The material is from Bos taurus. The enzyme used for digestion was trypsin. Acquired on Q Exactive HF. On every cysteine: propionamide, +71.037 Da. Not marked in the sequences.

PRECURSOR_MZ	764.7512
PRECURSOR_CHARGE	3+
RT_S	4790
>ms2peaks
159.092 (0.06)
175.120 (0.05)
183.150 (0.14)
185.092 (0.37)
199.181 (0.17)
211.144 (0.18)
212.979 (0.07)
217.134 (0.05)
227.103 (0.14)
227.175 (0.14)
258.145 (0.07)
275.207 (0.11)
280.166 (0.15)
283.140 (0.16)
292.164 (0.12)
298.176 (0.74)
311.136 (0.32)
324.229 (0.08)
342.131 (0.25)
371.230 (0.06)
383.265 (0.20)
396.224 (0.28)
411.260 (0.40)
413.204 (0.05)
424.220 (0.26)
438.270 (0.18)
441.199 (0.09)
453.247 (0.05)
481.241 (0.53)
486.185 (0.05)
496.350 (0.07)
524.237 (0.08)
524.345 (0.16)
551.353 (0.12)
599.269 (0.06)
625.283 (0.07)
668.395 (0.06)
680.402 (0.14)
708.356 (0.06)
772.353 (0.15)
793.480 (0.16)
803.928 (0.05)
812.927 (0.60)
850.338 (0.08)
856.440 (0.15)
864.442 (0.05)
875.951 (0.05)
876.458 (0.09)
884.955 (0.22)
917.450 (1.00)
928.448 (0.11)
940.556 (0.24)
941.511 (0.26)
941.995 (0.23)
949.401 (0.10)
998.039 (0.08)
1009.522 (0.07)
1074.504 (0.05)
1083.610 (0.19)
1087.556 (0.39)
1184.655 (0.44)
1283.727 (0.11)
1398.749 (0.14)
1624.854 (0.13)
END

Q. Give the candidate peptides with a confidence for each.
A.
1) SPIILGSPEDVTE(+14.02)FLEIYKK (fairly confident)

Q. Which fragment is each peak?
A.
y2 275.207
y3 438.270
y4 551.353
y5 680.402
y6 793.480
y7 940.556
y8 1083.610
y9 1184.655
y10 1283.727
y11 1398.749
y13 1624.854
y13++ 812.927
y14++ 856.440
y15++ 884.955
y17++ 998.039
b2 185.092
b3 298.176
b4 411.260
b5 524.345
b7 668.395
b10 1009.522
y13-H2O++ 803.928
y15-H2O++ 875.951
b3-H2O 280.166
a4 383.265
a5 496.350
internal PI-CO 183.150
internal II-CO 199.181
internal PI 211.144
internal PE 227.103
internal II 227.175
internal LGS 258.145
internal YK 292.164
internal PII 324.229
internal PED 342.131
internal ILGS 371.230
internal PEDV 441.199
y15-H2O++ M+1 876.458

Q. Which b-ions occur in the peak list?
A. b2, b3, b4, b5, b7 and b10.

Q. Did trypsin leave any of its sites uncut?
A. Missed sites: 1, after K19.